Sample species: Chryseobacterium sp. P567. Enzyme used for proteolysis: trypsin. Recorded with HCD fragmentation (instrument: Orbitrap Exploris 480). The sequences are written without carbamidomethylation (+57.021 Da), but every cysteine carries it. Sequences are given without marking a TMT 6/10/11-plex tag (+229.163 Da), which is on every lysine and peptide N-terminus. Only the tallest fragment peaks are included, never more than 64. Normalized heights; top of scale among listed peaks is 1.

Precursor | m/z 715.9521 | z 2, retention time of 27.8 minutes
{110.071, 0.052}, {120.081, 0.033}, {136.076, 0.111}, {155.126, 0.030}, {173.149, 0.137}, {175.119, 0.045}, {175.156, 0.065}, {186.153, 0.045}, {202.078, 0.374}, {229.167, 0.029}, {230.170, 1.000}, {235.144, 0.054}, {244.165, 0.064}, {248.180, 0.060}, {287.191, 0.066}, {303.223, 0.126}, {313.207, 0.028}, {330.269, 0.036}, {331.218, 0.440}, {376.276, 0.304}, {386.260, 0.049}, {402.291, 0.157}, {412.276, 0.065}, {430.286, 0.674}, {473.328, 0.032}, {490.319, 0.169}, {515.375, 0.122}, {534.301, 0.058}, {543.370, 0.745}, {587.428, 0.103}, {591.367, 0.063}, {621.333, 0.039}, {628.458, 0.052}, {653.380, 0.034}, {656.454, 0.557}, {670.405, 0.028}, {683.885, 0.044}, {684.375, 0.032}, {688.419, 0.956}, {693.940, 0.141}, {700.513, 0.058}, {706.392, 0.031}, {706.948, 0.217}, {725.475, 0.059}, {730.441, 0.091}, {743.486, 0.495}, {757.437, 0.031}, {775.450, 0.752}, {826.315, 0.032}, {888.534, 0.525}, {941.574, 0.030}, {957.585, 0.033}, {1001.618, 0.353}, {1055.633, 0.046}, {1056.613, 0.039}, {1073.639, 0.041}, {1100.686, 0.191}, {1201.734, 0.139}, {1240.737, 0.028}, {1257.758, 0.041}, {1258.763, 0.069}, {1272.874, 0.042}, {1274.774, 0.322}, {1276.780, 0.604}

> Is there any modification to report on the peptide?
No, none to report.

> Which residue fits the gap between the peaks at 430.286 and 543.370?
The two peaks differ by 113.084; this matches leucine or isoleucine (L/I), residue mass 113.084.

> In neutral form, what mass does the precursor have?
1429.890 Da; that is (m/z − 1.00728) times 2.

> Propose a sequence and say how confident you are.
1. TVILSPTNK (99%)

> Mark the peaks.
whole tag (230.170) | a1 (303.223) | b1 (331.218) | y1 (376.276) | a2 (402.291) | b2-H2O (412.276) | b2 (430.286) | y2 (490.319) | a3 (515.375) | b3 (543.370) | y3 (591.367) | a4 (628.458) | b4 (656.454) | y4-H2O (670.405) | y4 (688.419) | p-H2O++ (706.948) | b5-H2O (725.475) | b5 (743.486) | y5-H2O (757.437) | y5 (775.450) | y6 (888.534) | y7 (1001.618) | b8 (1055.633) | y8 (1100.686)

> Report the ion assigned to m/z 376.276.
m/z 376.276: y1, the last residue (K), charge 1+.

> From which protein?
Peptidase M16 (AOB46_10505, A0A0N0ZUI7, Chryseobacterium indologenes), residues 59 to 67 (shared; other genes: 2).